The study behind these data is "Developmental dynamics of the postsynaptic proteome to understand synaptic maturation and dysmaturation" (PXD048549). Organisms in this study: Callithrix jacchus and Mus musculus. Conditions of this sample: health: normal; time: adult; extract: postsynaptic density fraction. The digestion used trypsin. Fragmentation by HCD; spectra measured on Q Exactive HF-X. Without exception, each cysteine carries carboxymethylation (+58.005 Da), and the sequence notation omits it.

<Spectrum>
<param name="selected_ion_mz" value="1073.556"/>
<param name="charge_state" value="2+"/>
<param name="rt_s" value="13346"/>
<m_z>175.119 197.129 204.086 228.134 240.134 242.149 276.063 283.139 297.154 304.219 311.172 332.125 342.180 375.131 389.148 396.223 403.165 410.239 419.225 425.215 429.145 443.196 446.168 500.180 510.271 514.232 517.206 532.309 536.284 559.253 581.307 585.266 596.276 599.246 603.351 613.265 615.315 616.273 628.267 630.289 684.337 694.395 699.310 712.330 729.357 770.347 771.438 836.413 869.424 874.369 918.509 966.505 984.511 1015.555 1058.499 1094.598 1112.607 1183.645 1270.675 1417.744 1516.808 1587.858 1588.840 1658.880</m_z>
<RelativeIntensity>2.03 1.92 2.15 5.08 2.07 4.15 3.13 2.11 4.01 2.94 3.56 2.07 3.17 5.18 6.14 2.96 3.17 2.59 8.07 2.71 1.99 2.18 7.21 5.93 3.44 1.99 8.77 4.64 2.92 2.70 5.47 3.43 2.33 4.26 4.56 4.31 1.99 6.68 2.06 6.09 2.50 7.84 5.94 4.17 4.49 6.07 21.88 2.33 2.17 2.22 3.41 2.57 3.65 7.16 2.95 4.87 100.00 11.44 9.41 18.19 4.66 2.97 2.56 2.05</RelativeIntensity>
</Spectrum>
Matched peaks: 228.134: b2, 240.134: internal PAA, 242.149: internal VAA, 276.063: internal NC, 332.125: internal CVA, 342.180: internal PPF, 375.131: internal NCV, 389.148: b3, 403.165: internal CVAA, 410.239: internal PAAIG, 419.225: y4, 446.168: internal NCVA, 510.271: internal PPFPA, 532.309: y5, 559.253: b5, 581.307: internal PPFPAA, 603.351: y6, 613.265: b6-NH3, 630.289: b6, 712.330: b7-NH3, 729.357: b7, 771.438: y8, 918.509: y9, 1015.555: y10, 1094.598: y11-H2O, 1112.607: y11, 1183.645: y12, 1270.675: y13, 1417.744: y14, 1516.808: y15, 1587.858: y16, 1658.880: y17
Plausible peptides:
1. INCVAAVFSAPPFPAAIGSQK | 99%
Modified residues: only the fixed ones
Intensity explained: 72%
Bonds covered: 15 of 20
Precursor neutral mass: 2145.097 Da
Order not shown by the fragments: I1-N2, P14-A15, G18-K21